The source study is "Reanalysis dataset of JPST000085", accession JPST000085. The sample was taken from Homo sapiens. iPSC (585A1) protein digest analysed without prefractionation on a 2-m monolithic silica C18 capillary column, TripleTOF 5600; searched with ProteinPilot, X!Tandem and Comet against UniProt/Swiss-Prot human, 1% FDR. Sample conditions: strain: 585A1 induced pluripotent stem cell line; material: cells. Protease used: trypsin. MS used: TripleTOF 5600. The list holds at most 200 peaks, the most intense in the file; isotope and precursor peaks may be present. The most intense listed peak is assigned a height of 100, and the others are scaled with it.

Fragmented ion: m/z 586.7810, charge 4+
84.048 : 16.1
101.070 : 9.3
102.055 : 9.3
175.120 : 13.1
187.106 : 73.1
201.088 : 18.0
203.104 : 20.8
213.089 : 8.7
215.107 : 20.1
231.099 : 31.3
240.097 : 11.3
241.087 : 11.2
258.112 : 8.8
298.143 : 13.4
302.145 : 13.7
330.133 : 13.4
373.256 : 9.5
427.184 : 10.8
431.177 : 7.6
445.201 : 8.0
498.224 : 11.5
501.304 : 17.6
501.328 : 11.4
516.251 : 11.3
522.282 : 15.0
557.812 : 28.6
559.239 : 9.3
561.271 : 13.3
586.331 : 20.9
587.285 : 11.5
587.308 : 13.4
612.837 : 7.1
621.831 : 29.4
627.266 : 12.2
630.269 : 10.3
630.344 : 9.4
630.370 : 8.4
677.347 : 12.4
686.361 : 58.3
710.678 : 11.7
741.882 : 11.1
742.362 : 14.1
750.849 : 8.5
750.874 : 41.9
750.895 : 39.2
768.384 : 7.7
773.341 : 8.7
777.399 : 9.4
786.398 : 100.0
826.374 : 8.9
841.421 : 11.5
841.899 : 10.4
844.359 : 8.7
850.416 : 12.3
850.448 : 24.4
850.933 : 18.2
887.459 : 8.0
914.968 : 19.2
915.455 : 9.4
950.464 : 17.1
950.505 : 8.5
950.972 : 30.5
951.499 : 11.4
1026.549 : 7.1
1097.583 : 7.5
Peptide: DVTEAEQAEEQARQEEQVVR
Estimated probability: 99%
Also possible: none found
Modified residues: none
Molecular formula: C94H154N30O40
Error: +0.4 ppm
Intensity explained: 71%
Cleavages seen: 13 of 19
Protein's organism: Homo sapiens
Neutral mass: 2343.095 Da
Order taken from the database: D1-V2, T3-E4, A5-E6, Q14-E15, E16-Q17
Peak assignments: 175.120 y1, 373.256 y3, 630.370 y5, 887.459 y7, 522.282 y8++, 557.812 y9++, 621.831 y10++, 686.361 y11++, 750.874 y12++, 786.398 y13++, 850.416 y14++, 950.464 y16++, 710.678 y18+++, 215.107 b2, 445.201 b4, 773.341 b7, 844.359 b8, 742.362 y6-NH3, 1026.549 y8-NH3, 1097.583 y9-NH3, 612.837 y10-H2O++, 677.347 y11-H2O++, 741.882 y12-H2O++, 777.399 y13-H2O++, 841.421 y14-H2O++, 841.899 y14-NH3++, 298.143 b3-H2O, 427.184 b4-H2O, 498.224 b5-H2O, 627.266 b6-H2O, 826.374 b8-H2O, 187.106 a2, 201.088 EA internal, 203.104 TE-CO internal, 213.089 TE-H2O internal, 231.099 TE internal, 240.097 EQ-H2O internal, 258.112 EQ internal, 330.133 EAE internal, 431.177 TEAE internal, 101.070 imm(Q), 102.055 imm(E), 950.972 y16++ iso1